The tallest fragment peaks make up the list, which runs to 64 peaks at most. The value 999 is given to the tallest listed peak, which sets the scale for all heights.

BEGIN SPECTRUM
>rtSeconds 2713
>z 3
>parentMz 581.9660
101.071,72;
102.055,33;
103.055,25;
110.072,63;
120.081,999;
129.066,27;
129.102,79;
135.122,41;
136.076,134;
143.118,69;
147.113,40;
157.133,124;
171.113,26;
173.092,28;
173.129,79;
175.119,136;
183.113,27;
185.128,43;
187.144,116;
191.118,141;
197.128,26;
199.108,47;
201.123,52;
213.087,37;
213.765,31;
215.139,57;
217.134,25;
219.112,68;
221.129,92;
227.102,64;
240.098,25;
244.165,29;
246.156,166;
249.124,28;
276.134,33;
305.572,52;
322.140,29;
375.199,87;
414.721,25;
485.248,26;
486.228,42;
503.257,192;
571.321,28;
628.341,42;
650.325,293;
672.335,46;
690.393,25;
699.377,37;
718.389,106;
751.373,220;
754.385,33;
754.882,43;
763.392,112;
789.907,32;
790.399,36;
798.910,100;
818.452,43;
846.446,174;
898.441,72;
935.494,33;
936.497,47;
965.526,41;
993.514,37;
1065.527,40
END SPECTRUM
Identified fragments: 175.12 y1 +R | 246.16 y2 +A | 375.20 y3 +E | 503.26 y4 +Q | 650.33 y5 +F | 751.37 y6 +T | 898.44 y7 +F | 763.39 y12++ | 798.91 y13++ +A | 219.11 b2 +FA | 718.39 b6 | 846.45 b7 +Q | 993.51 b8 +F | 485.25 y4-H2O | 486.23 y4-NH3 | 754.39 y12-H2O++ | 754.88 y12-NH3++ | 789.91 y13-H2O++ | 790.40 y13-NH3++ | 414.72 b7-H2O++ | 191.12 a2 | 690.39 a6 | 818.45 a7 | 965.53 a8 | 173.09 internal AT | 221.13 internal FT-CO | 249.12 internal FT | 276.13 internal QF | 101.07 immonium Q | 102.06 immonium E | 120.08 immonium F
Leading candidate: FATRLEQFTFQEAR
Confidence: 99%
PTMs: none; Molecular formula: C79H118N22O23; Mass error: +1.2 ppm; Intensity explained: 68%; Cleavages seen: 10 of 13; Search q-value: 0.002

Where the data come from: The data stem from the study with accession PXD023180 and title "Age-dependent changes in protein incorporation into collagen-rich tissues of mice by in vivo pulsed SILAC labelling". The biological material was derived from Mus musculus. Conditions of this sample: treatment: pulsed SILAC heavy lysine diet. The enzyme used for digestion was trypsin. Fragmented using HCD.